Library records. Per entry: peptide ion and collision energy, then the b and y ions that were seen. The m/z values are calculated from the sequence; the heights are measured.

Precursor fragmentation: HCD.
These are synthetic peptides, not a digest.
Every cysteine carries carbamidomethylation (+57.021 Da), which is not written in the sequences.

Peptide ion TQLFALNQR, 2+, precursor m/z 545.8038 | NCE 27
175.12 3 y1+
230.11 100 b2+
303.18 3 y2+
343.20 31 b3+
374.71 2 y6++
417.22 14 y3+
431.25 2 y7++
490.27 4 b4+
495.28 2 y8++
530.30 19 y4+
561.30 3 b5+
601.34 42 y5+
674.39 1 b6+
748.41 77 y6+
861.49 99 y7+
989.55 1 y8+

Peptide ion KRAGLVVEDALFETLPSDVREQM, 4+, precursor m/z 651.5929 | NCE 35
150.06 16 y1+
278.12 2 y2+
313.21 2 b6++
427.27 3 b8++
481.22 61 y8++
484.78 6 b9++
510.62 2 b14+++
520.30 24 b10++
526.35 4 b5+
537.77 2 y9++
563.26 5 y4+
576.84 39 b11++
588.29 2 y10++
625.41 13 b6+
650.37 23 b12++
662.33 43 y5+
714.90 17 b13++
724.48 6 b7+
765.42 16 b14++
777.36 13 y6+
821.96 3 b15++
853.53 4 b8+
864.39 29 y7+
961.44 100 y8+
968.55 5 b9+
1039.59 6 b10+
1152.67 12 b11+

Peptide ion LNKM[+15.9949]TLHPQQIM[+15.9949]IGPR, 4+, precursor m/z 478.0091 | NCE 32
136.59 1 y2++
165.10 1 y3++
175.12 16 y1+
221.64 1 y4++
228.13 8 b2+
272.17 21 y2+
295.16 3 y5++
329.19 64 y3+
351.70 2 y6++
356.23 1 b3+
360.53 2 b9+++
403.21 4 b10+++
427.73 5 b7++
442.28 100 y4+
476.26 2 b8++
503.26 2 b4+
528.29 1 y9++
540.29 36 b9++
561.30 1 y14+++
578.97 1 b15+++
589.31 30 y5+
596.82 3 y10++
599.32 1 y15+++
604.31 97 b5+
604.32 97 b10++
660.86 25 b11++
702.40 5 y6+
717.40 4 b6+
734.38 4 b12++
854.46 11 b7+
1079.57 2 b9+
1207.63 1 b10+